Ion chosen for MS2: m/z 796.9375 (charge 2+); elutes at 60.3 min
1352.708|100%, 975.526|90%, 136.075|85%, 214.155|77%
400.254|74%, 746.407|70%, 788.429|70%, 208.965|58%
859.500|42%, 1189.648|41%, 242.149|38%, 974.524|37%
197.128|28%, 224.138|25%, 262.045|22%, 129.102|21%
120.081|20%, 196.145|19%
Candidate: QLYTLDLGSLVAGSR 90%
Modifications: none
Mass error: +2.2 ppm
Bond coverage: 4 of 14
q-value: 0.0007
Protein match: ATP-dependent Clp protease ATP-binding subunit ClpC (RAM_44790, A0A9R0P745)
Residues: 223-237
Fragment ions: 136.075 imm. Y, 214.155 a2, 746.407 y8, 788.429 p-17^2, 859.500 y9, 242.149 b2, 974.524 y10, 224.138 b2-18

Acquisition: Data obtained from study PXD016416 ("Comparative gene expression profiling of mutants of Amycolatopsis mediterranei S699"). Taxon: Amycolatopsis mediterranei S699. Experimental condition: material: cells. The enzyme used for digestion was trypsin. Instrument used: Q Exactive.